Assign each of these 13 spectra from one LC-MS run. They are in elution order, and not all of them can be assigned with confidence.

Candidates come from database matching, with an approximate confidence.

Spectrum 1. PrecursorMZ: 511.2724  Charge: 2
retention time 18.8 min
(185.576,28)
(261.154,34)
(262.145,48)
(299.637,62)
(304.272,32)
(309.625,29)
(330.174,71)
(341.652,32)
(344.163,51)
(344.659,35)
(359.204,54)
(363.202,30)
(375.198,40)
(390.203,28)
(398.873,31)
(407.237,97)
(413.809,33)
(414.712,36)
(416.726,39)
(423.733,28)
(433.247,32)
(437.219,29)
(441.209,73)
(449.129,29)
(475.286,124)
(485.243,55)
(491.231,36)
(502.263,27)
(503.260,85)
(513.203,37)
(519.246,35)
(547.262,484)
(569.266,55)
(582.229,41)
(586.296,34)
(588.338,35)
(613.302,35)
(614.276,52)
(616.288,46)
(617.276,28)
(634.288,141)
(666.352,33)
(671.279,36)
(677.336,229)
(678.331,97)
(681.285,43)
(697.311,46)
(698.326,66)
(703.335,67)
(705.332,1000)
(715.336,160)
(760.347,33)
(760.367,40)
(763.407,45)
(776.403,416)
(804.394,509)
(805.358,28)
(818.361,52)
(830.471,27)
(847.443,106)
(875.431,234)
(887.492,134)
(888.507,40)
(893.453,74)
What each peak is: b6 = 705.332; b7 = 804.394; b4 = 547.262; a7 = 776.403; b8 = 875.431; a6 = 677.336; b5 = 634.288; y5 = 475.286; a8 = 847.443; b6-H2O(2+) = 344.163; b5-H2O = 616.288; b6-NH3(2+) = 344.659; b5-NH3 = 617.276; precursor-H2O(2+) = 502.263
Peptide matches:
#1 (cam)-RAFDSAVAK [35%]
#2 RAFD(cam)SAVAK [10%]

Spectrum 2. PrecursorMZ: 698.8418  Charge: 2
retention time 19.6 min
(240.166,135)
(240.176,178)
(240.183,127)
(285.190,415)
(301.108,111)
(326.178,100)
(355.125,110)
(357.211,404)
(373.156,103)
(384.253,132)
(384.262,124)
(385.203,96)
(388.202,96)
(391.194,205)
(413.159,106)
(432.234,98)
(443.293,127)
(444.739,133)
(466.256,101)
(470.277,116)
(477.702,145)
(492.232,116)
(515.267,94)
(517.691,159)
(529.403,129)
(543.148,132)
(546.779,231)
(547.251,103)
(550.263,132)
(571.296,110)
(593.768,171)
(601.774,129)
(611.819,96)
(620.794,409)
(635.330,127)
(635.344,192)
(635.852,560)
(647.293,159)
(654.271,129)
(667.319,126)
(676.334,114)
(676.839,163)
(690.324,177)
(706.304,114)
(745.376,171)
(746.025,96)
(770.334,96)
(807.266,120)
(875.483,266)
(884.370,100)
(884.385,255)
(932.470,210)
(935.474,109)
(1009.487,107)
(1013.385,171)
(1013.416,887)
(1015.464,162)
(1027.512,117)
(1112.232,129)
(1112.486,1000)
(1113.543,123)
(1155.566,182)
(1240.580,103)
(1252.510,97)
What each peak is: y9 = 1112.486; y8 = 1013.416; b2 = 285.190; y10(2+) = 620.794; internal KVE = 357.211; y3 = 391.194; precursor-NH3(2+) = 690.324; b3 = 384.262; y10 = 1240.580; y7 = 884.370
Peptide matches:
#1 (cam)-VKVETYNDESR [75%]

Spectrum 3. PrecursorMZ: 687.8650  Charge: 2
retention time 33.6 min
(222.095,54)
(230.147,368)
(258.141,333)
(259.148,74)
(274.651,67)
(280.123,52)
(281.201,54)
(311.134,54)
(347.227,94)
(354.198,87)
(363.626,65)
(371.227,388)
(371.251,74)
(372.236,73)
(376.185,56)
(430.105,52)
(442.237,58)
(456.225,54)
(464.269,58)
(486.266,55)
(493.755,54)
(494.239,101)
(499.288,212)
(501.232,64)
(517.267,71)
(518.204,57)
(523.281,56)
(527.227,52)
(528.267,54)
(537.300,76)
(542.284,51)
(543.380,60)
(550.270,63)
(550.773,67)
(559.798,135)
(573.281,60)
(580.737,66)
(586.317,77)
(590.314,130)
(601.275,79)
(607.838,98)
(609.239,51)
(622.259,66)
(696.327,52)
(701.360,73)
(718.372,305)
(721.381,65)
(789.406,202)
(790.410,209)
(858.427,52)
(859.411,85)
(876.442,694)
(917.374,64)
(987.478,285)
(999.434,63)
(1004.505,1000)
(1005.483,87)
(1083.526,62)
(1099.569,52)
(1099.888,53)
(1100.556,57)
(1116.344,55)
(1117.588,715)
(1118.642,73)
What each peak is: y9 = 1004.505; y10 = 1117.588; y8 = 876.442; b3 = 371.227; a2 = 230.147; b2 = 258.141; y6 = 718.372; y9-NH3 = 987.478; b4 = 499.288; y7 = 789.406; y5 = 590.314; y9-NH3(2+) = 494.239; y3 = 347.227; y8-NH3 = 859.411; b5 = 586.317; y6-NH3 = 701.360; y10-NH3(2+) = 550.773; y5-NH3 = 573.281; y10-NH3 = 1100.556; y9-H2O(2+) = 493.755; y8-H2O = 858.427; y10-H2O = 1099.569
Peptide matches:
#1 (cam)-SIIQSAQQDSIK [70%]

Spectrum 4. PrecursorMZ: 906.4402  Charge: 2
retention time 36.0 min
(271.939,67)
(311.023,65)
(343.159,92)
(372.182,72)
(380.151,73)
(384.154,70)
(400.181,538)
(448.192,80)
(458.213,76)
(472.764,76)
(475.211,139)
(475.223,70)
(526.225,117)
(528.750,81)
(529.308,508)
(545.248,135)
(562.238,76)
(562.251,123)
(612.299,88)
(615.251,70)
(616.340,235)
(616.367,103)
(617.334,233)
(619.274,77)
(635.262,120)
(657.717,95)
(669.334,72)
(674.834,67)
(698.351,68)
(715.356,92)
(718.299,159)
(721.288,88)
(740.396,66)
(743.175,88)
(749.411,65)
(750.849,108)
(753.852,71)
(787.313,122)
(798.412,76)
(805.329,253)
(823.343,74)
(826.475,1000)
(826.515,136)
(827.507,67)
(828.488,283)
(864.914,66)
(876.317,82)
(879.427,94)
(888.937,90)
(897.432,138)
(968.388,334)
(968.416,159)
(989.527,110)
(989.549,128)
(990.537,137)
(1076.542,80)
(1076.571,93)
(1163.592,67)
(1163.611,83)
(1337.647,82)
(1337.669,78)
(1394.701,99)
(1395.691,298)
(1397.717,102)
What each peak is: y8 = 826.475; b4-H2O = 400.181; y5 = 529.308; b10-H2O = 968.388; b9-H2O = 805.329; y6 = 616.340; b8-H2O = 718.299; b5 = 475.211; precursor-H2O(2+) = 897.432; y9 = 989.549; b6 = 562.251; y14 = 1394.701; y10 = 1076.571; y11 = 1163.611; y13 = 1337.669; b9 = 823.343; y13(2+) = 669.334
Peptide matches:
#1 (cam)-SSSVGSSSSYPISPAVSR [70%]

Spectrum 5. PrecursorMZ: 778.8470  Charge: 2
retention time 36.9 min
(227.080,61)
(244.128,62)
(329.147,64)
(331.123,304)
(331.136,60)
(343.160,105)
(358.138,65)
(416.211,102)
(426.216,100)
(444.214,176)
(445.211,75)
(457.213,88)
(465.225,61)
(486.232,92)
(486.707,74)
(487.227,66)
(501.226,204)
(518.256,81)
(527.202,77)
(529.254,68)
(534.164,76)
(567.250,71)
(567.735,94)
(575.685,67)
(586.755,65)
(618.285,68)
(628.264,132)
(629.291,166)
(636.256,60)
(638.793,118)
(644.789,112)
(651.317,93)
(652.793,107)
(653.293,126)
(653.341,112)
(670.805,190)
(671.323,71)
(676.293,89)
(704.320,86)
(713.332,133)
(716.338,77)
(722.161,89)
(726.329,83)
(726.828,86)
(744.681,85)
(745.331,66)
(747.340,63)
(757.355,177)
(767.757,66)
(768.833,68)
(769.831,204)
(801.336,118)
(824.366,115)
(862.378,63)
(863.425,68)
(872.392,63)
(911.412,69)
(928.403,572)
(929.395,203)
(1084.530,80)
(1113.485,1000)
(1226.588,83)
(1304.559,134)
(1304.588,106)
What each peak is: y10 = 1113.485; y8 = 928.403; b3 = 331.123; b5 = 501.226; precursor-H2O(2+) = 769.831; y12(2+) = 670.805; b4 = 444.214; b6 = 629.291; y5 = 628.264; b12(2+) 13C = 653.293; b8 = 801.336; b12(2+) = 652.793; b12 = 1304.588; y13-NH3(2+) = 726.828; b13(2+) = 726.329; y11 = 1226.588; b9-H2O = 911.412; internal GQGD = 358.138; b9(2+) = 465.225
Peptide matches:
#1 SENLGQGDKPDYFS [99%]
Mods: none
Protein match: Replication protein A 70 kDa DNA-binding subunit (RPA1, P27694)
Residues: 450-463

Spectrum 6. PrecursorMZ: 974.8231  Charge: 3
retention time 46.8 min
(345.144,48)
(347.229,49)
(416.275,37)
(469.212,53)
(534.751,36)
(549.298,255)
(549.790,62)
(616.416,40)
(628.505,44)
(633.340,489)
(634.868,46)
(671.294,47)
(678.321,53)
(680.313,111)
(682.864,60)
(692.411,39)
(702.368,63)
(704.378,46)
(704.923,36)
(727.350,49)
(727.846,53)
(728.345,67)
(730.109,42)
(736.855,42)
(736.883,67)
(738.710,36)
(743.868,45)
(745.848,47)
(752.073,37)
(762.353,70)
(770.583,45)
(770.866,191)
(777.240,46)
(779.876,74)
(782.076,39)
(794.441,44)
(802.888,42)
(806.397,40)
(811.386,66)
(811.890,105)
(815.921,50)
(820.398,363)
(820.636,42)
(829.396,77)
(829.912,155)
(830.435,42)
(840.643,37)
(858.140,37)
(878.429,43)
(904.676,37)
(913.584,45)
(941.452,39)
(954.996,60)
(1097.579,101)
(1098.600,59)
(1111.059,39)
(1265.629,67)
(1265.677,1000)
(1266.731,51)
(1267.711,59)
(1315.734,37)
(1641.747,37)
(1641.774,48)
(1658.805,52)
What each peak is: y12 = 1265.677; y12(2+) = 633.340; b17-H2O(2+) = 820.398; y10(2+) = 549.298; b16-H2O(2+) = 770.866; y10 = 1097.579; b17(2+) = 829.396; b16(2+) = 779.876; b15-NH3(2+) 13C = 728.345; y6 = 702.368; y13(2+) = 682.864; y19(2+) = 954.996; b4-NH3 = 469.212; b15-NH3(2+) = 727.846; b15-H2O(2+) = 727.350; y3 = 347.229; b14-NH3(2+) = 671.294; y7 = 830.435; b23(2+) = 1111.059; b11-NH3(2+) = 534.751
Peptide matches:
#1 (cam)-QKGDTPASATAGDTLSVPAPAVQPEESLK [30%]

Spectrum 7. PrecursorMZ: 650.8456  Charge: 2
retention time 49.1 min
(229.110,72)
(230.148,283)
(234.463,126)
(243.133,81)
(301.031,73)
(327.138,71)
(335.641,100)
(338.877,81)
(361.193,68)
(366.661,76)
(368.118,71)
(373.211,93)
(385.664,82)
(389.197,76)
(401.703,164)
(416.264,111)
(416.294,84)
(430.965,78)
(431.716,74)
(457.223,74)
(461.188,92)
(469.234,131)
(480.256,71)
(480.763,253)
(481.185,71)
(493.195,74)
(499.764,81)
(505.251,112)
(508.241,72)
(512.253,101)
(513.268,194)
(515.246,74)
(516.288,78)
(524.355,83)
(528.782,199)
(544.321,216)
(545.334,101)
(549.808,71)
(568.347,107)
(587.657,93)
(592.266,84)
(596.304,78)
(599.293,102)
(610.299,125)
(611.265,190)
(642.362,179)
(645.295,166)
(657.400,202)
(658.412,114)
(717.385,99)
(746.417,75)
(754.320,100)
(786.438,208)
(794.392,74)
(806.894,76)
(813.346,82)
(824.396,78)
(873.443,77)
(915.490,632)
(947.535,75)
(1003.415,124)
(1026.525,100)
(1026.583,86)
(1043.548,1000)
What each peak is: y8 = 1043.548; y7 = 915.490; a2 = 230.148; y4 = 544.321; y5 = 657.400; y8-H2O(2+) = 513.268; y3 = 416.264; y8-NH3 = 1026.525; b4 = 515.246
Peptide matches:
#1 (cam)-SIQEELQQLR [70%]

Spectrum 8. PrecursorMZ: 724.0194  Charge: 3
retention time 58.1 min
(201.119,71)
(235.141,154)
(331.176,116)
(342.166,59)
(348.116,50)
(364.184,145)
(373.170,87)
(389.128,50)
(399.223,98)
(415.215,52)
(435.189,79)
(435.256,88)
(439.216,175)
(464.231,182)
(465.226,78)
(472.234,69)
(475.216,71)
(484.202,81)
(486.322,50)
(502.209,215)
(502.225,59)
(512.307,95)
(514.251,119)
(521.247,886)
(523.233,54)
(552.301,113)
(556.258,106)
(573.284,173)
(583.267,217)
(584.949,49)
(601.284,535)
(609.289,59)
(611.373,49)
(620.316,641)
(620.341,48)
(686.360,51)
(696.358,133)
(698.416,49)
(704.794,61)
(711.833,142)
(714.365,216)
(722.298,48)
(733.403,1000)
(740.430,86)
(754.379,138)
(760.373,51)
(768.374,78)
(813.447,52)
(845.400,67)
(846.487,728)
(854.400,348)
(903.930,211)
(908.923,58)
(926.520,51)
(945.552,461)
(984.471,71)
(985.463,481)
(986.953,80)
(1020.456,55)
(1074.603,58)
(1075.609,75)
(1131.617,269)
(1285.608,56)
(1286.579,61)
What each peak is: y17(2+) = 985.463; y15(2+) = 854.400; y16(2+) = 903.930; y3 = 439.216; b3 = 364.184; y12(2+) = 711.833; y6 = 754.379; y4 = 552.301; internal YVGD = 435.189; y13(2+) = 768.374; y8 = 984.471; b2 = 201.119; y15-H2O(2+) = 845.400; y11 = 1285.608
Peptide matches:
#1 SLYVGDLHSDVTEAMLYEK [99%]
Mods: none
Protein match: Polyadenylate-binding protein 4 (PABPC4, Q13310)
Residues: 12-30

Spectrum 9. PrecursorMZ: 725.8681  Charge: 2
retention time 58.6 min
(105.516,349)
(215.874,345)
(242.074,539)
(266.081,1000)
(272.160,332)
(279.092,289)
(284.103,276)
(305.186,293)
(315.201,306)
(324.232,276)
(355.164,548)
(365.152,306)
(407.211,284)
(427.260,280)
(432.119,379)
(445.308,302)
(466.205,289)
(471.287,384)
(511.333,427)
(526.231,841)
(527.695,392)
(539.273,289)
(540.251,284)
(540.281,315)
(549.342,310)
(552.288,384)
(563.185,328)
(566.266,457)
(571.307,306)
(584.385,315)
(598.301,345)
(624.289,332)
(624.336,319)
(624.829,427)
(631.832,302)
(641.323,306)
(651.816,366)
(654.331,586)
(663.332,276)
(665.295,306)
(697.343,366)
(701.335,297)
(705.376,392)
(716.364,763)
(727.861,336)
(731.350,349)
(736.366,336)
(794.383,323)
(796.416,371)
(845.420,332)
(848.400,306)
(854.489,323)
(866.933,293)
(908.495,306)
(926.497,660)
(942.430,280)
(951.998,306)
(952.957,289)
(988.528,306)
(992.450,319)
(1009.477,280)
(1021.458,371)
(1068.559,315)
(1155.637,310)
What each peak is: y2 = 266.081; y4 = 526.231; b7-H2O = 697.343; y6 = 736.366; b3 = 272.160
Peptide matches:
#1 IGTVSQEPILFSC(cam) [50%]

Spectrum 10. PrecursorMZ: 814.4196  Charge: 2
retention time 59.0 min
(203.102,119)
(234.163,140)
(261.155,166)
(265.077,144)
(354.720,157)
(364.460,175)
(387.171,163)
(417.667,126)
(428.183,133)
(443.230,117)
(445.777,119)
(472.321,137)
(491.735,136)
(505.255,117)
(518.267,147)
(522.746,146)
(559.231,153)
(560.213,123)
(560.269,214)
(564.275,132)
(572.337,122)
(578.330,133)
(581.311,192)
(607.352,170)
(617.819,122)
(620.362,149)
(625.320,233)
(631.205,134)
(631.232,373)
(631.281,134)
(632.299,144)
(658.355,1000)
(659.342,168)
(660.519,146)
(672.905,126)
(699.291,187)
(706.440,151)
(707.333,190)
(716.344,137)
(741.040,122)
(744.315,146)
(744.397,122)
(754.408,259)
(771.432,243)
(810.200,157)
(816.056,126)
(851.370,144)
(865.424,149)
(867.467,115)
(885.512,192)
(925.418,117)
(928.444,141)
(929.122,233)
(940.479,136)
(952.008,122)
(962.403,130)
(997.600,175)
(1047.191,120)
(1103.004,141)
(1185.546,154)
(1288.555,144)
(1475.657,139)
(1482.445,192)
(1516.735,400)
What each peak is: y6 = 658.355; b6 = 631.232; y7-NH3 = 754.408; y7 = 771.432; y9 = 997.600; b7 = 744.315
Peptide matches:
#1 (cam)-DDGTGQLLLPLSDAR [35%]

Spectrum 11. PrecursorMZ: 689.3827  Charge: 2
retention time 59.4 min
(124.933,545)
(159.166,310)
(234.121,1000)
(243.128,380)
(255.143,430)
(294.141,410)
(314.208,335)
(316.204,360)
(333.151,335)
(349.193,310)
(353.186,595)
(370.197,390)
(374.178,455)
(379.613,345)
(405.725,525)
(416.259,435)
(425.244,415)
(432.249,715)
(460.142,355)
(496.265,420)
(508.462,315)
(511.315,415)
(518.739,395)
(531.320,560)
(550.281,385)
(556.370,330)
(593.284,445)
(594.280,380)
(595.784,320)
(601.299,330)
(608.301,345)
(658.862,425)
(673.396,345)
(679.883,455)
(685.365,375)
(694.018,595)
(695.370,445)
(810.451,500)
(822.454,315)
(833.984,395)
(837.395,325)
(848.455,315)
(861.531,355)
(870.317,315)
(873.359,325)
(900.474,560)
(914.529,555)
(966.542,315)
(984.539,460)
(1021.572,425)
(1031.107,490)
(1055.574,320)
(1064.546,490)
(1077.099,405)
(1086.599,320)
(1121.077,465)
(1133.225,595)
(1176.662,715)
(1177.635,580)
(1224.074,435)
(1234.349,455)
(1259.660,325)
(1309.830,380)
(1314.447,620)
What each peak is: none made
Peptide matches: unknown

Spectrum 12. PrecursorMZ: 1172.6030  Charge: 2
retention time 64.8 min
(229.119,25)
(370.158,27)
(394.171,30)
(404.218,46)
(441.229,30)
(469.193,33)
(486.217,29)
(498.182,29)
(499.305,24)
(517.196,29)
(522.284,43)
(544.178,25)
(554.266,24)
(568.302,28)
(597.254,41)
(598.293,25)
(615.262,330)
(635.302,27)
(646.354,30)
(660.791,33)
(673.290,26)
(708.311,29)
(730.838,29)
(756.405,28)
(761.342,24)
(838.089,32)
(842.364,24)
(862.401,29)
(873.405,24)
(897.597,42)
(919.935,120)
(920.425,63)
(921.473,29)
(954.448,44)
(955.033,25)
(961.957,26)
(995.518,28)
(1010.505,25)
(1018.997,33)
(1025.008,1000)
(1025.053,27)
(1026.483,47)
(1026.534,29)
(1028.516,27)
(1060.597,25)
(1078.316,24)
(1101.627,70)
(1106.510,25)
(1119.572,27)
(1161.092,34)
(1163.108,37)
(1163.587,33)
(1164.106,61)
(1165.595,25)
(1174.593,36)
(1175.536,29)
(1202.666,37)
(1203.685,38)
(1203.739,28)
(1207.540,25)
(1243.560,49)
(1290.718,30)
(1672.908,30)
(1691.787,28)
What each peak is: b5 = 615.262; y9 = 1101.627; precursor-NH3(2+) = 1164.106; b11 = 1243.560; b8 = 954.448; b5-H2O = 597.254; y10 = 1202.666; b4-NH3 = 469.193; precursor-H2O(2+) = 1163.587; b4 = 486.217; y16-NH3(2+) = 921.473; b2 = 229.119
Peptide matches:
#1 VEEQEPELTSTPNFVVE(cam)VIK [35%]

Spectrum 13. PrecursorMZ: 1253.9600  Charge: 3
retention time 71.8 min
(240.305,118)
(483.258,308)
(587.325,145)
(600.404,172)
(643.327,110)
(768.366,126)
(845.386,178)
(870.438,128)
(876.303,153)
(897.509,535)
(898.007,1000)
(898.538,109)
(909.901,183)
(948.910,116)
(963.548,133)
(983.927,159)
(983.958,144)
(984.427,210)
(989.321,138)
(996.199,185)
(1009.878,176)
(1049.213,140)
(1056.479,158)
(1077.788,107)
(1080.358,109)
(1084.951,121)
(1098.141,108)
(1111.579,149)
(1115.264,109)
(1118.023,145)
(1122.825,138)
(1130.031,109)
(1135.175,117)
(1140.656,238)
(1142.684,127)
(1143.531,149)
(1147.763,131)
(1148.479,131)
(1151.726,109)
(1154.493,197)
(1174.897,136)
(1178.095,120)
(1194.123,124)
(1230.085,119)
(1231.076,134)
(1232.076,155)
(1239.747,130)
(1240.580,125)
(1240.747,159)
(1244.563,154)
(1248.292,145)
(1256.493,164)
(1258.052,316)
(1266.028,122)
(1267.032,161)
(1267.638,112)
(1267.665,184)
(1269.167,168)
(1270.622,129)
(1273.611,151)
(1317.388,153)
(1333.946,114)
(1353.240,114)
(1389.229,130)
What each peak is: y17(2+) 13C = 898.007; y17(2+) = 897.509; b5 = 483.258; y10 = 1140.656; b10 = 984.427; y24(2+) = 1267.665; y5 = 600.404; y11 13C = 1240.747; precursor-NH3(3+) = 1248.292; y11 = 1239.747; b8 = 768.366; y23(2+) = 1194.123
Peptide matches:
#1 APISNPGMSEAGNFGGNSFMPAN(deam)GLTVAQNQVLNLIK [55%]

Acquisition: Sample organism: Homo sapiens. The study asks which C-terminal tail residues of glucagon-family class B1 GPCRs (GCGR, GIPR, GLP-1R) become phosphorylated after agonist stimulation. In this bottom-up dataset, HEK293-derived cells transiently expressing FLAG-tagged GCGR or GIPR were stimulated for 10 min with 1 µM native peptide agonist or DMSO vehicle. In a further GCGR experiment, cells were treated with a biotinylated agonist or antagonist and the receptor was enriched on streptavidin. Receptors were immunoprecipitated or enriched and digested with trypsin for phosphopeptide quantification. Digest: trypsin.